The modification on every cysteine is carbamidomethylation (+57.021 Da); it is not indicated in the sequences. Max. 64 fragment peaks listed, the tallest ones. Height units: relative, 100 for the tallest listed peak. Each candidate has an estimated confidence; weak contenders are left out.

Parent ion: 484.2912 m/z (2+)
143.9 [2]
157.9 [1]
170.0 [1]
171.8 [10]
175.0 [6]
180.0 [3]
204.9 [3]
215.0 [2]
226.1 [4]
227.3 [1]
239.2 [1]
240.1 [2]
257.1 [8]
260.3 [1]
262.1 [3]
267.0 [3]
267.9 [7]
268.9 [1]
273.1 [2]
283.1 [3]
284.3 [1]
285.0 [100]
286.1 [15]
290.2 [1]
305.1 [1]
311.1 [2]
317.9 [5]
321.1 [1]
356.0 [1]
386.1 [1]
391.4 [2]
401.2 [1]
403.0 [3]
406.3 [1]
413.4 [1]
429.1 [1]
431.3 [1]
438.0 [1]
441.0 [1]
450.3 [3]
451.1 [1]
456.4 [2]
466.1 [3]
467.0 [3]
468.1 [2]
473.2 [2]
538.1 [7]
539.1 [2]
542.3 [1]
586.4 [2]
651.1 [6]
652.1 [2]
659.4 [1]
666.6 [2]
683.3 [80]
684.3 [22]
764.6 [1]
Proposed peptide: NGIPLALNR (99%)
Modified residues: none | Formula: C42H74N14O12 | Calculated mass: 966.5611 Da | Cleavages seen: 3 of 8 | Order not fixed by the main ion series: N1-G2, P4-N8
Ions assigned:
175.0 → y1
683.3 → y6
171.8 → b2
285.0 → b3
267.0 → b3-H2O
267.9 → b3-NH3
257.1 → a3
684.3 → y6 13C

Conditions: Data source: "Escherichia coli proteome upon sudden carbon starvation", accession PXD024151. Sample from Escherichia coli. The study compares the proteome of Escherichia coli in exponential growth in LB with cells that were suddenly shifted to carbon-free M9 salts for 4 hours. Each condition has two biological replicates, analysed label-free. Sample details: material: cells. Protease used: trypsin. Acquired on LTQ Orbitrap Elite with CID. Expect fragment mass errors of up to 0.5 m/z.